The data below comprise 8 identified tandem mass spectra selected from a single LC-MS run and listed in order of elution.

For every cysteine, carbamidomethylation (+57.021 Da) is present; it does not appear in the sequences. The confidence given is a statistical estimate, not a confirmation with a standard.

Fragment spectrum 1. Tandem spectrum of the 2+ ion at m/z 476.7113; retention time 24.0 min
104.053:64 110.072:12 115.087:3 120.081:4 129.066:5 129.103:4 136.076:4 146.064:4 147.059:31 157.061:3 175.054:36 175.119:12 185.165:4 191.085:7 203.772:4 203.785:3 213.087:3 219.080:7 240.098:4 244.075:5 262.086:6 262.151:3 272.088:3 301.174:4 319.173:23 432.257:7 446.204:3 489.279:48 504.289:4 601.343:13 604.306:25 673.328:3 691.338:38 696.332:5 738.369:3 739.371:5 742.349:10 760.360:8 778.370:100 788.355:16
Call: [Carbamyl]-MSSDGLGSR
Confidence in the match: 99%
Mods: carbamylation on the N-terminus
Calculated monoisotopic mass: 951.4080 Da
Precursor error: +0.1 ppm
Backbone bonds with an ion: 8 of 8
Neutral mass: 951.408 Da
Assigned peaks: 778.370 = y8, 104.053 = imm(M), 489.279 = y5, 691.338 = y7, 175.054 = b1, 147.059 = a1, 604.306 = y6, 319.173 = y3, 175.119 = y1, 760.360 = y8-H2O, 432.257 = y4, 262.086 = b2, 244.075 = b2-H2O, 673.328 = y7-H2O, 262.151 = y2

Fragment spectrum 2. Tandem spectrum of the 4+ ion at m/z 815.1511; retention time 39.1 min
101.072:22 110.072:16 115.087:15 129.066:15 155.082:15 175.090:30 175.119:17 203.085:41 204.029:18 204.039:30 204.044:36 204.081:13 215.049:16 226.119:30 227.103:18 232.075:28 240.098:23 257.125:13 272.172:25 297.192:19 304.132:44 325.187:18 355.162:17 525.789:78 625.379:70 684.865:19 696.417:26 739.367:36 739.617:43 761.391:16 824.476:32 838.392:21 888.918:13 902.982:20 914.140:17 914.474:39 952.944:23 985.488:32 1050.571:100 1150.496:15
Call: MATPGAVQESCSPHPLTVDTQPEQAPQKPR
Confidence in the match: 90%
Mods: only the fixed ones
Calculated monoisotopic mass: 3256.5605 Da
Precursor error: +4.5 ppm
Backbone bonds with an ion: 9 of 29
Neutral mass: 3256.575 Da
Assigned peaks: 1050.571 = y9, 525.789 = y9++, 625.379 = y5, 304.132 = b3, 739.617 = y27++++ M+1, 203.085 = b2, 739.367 = y27++++, 985.488 = y27+++, 824.476 = y7, 175.090 = a2, 226.119 = int(QP), 696.417 = y6, 272.172 = y2, 101.072 = imm(Q), 902.982 = y16++, 227.103 = int(PE), 325.187 = int(PGAV), 355.162 = int(QPE), 175.119 = y1, 110.072 = imm(H), 129.066 = int(GA), 155.082 = int(PG)

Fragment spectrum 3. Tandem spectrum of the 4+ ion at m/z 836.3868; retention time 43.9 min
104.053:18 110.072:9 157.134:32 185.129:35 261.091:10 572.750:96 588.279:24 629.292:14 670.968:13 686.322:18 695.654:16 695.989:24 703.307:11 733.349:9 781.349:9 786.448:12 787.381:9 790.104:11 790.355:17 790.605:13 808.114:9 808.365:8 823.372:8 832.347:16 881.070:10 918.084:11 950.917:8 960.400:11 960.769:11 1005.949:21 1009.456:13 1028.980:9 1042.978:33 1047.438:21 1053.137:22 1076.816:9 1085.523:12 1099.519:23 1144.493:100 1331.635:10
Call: LAMEQQWLHGHPHMHGGHLPSQEDYYSR with an M+1 precursor
Confidence in the match: 90%
Mods: none
Calculated monoisotopic mass: 3340.5043 Da
Backbone bonds with an ion: 14 of 27
Neutral mass: 3341.518 Da (M+1 peak)
Assigned peaks: 1144.493 = y9, 572.750 = y9++, 185.129 = b2, 1042.978 = b18++, 157.134 = a2, 588.279 = y4, 695.989 = b18+++ M+1, 1099.519 = b19++, 1053.137 = y26+++, 1005.949 = y17++, 1047.438 = y8, 104.053 = imm(M), 790.355 = y26++++ M+1, 832.347 = y6, 695.654 = b18+++, 629.292 = y10++, 1009.456 = y25+++, 790.605 = y26++++ M+2, 670.968 = y17+++, 703.307 = y5, 790.104 = y26++++, 960.400 = y7, 1331.635 = b11, 881.070 = y22+++, 261.091 = int(ME), 781.349 = y20+++, 733.349 = b19+++, 110.072 = imm(H), 1076.816 = y27+++, 823.372 = y14++

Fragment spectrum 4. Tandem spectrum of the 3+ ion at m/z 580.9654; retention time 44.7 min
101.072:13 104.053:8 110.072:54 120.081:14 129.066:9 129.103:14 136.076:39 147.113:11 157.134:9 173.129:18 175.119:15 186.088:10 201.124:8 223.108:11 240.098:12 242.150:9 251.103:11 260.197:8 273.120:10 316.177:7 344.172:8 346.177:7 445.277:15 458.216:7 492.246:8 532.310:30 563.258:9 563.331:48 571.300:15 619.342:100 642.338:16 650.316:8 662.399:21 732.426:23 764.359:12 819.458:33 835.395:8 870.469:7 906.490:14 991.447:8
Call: YSLQSANASSLSSGQLK
Confidence in the match: 99%
Mods: none
Calculated monoisotopic mass: 1739.8690 Da
Precursor error: +3.1 ppm
Backbone bonds with an ion: 12 of 16
Neutral mass: 1739.874 Da
Assigned peaks: 619.342 = y6, 136.076 = imm(Y), 819.458 = y8, 532.310 = y5, 732.426 = y7, 173.129 = int(SL-CO), 445.277 = y4, 129.103 = y1-H2O, 906.490 = y9, 101.072 = imm(Q), 764.359 = b7, 223.108 = a2, 147.113 = y1, 251.103 = b2, 186.088 = int(AN), 273.120 = int(SAN), 242.150 = int(LQ), 991.447 = b10-H2O, 201.124 = int(SL), 260.197 = y2, 835.395 = b8, 650.316 = b6, 492.246 = b4, 346.177 = b3-H2O

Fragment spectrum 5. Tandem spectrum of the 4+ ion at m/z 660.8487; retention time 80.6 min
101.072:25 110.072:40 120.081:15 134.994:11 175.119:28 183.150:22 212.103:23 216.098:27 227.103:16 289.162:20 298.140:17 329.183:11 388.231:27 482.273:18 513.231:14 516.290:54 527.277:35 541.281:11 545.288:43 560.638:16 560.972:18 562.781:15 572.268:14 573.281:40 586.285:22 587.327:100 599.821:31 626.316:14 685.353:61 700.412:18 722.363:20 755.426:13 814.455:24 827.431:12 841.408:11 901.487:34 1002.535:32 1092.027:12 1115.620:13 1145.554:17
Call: ISQEQVPEASQLSQLTSNLAQVNR
Confidence in the match: 99%
Mods: none
Calculated monoisotopic mass: 2639.3515 Da
Precursor error: +5.4 ppm
Backbone bonds with an ion: 13 of 23
Neutral mass: 2639.366 Da
Assigned peaks: 587.327 = y5, 685.353 = b6, 516.290 = y4, 901.487 = y8, 1002.535 = y9, 175.119 = y1, 388.231 = y3, 216.098 = int(SQ), 101.072 = imm(Q), 814.455 = y7, 586.285 = b5, 289.162 = y2, 700.412 = y6, 298.140 = int(PEA), 227.103 = int(PE), 626.316 = int(PEASQL), 513.231 = int(PEASQ), 1115.620 = y10, 329.183 = b3

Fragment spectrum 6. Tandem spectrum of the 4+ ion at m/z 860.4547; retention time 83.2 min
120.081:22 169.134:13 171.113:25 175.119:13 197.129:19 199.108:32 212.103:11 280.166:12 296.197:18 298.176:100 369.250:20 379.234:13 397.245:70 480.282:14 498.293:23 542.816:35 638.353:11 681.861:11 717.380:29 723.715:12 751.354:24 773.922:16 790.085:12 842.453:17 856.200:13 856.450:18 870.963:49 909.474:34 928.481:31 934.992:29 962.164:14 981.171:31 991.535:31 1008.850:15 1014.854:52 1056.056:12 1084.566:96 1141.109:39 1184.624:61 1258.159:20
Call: TPVVTGTGPNFSLGELQGHLAYDLNPASTGLRR
Confidence in the match: 98%
Mods: none
Calculated monoisotopic mass: 3437.7692 Da
Precursor error: +6.0 ppm
Backbone bonds with an ion: 21 of 32
Neutral mass: 3437.790 Da
Assigned peaks: 298.176 = b3, 1084.566 = y20++, 397.245 = b4, 1184.624 = y22++, 1014.854 = y29+++, 870.963 = y16++, 1141.109 = y21++, 542.816 = y10++, 909.474 = y25+++, 199.108 = b2, 981.171 = y28+++, 928.481 = y26+++, 991.535 = y18++, 717.380 = y13++, 934.992 = y17++, 171.113 = a2, 498.293 = b5, 120.081 = imm(F), 1258.159 = y23++, 369.250 = a4, 197.129 = int(PV), 856.450 = p-NH3++++ M+1, 296.197 = int(PVV), 842.453 = y15++, 773.922 = y14++, 962.164 = y27+++, 480.282 = b5-H2O, 856.200 = p-NH3++++, 175.119 = y1, 379.234 = b4-H2O, 169.134 = int(PV-CO), 280.166 = b3-H2O, 1056.056 = y19++, 790.085 = y22+++, 212.103 = int(PN), 681.861 = y12++, 638.353 = b7-H2O

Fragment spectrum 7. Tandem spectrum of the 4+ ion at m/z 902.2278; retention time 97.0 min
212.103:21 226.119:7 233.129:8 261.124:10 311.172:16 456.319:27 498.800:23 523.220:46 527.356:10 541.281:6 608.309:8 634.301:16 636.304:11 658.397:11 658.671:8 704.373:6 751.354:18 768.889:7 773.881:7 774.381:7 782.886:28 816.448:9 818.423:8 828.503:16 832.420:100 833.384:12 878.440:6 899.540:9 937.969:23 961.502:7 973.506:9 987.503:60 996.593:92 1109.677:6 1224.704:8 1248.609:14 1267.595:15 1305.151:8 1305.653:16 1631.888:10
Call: RQGPPHINHDDPSLVPNVPYFDLPAGLMAPLVK with an M+1 precursor
Confidence in the match: 90%
Mods: none
Calculated monoisotopic mass: 3603.8660 Da
Backbone bonds with an ion: 13 of 32
Neutral mass: 3604.882 Da (M+1 peak)
Assigned peaks: 832.420 = b15++, 996.593 = y10, 987.503 = b18++, 523.220 = int(PYFD), 782.886 = b14++, 456.319 = y4, 937.969 = b17++, 498.800 = y10++, 212.103 = int(PN), 828.503 = y8, 311.172 = int(VPN), 634.301 = b11++, 1305.653 = b23++ M+1, 1267.595 = b11, 1248.609 = b22++, 658.397 = y6, 636.304 = int(PYFDL), 527.356 = y5, 261.124 = int(PY), 1631.888 = y15, 816.448 = y15++, 899.540 = y9, 1305.151 = b23++, 233.129 = int(PY-CO), 1224.704 = y12, 658.671 = b18+++, 774.381 = b14-H2O++ M+1, 773.881 = b14-H2O++, 226.119 = int(PAG), 1109.677 = y11, 541.281 = int(PAGLMA)

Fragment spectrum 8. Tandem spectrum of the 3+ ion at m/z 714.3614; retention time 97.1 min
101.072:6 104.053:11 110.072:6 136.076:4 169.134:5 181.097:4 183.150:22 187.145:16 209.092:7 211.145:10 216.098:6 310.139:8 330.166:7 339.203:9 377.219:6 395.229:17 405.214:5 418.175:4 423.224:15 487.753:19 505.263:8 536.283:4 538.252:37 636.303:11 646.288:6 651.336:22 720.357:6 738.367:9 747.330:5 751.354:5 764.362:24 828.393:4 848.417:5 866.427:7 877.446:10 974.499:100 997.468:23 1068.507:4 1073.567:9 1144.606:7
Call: [Gln->pyro-Glu]-QPTIDLSQMAVPIQMTQEK
Confidence in the match: 99%
Mods: cyclisation to pyroglutamate on the N-terminus
Calculated monoisotopic mass: 2140.0544 Da
Precursor error: +3.7 ppm
Backbone bonds with an ion: 14 of 18
Neutral mass: 2140.062 Da
Assigned peaks: 974.499 = y8, 538.252 = b5, 764.362 = y6, 997.468 = b9, 651.336 = b6, 183.150 = int(PI-CO), 487.753 = y8++, 395.229 = a4, 423.224 = b4, 104.053 = imm(M), 636.303 = y5, 211.145 = int(PI), 877.446 = y7, 738.367 = b7, 1073.567 = y9, 339.203 = int(PIQ), 310.139 = b3, 505.263 = y4, 866.427 = b8, 209.092 = b2, 330.166 = int(TID), 1144.606 = y10, 101.072 = imm(Q), 216.098 = int(SQ), 720.357 = b7-H2O, 747.330 = y6-NH3, 848.417 = b8-H2O, 405.214 = b4-H2O, 418.175 = int(SQMA), 1068.507 = b10, 181.097 = a2

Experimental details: Material from Homo sapiens was analysed. Digestion was done with trypsin. Dissociation method: HCD.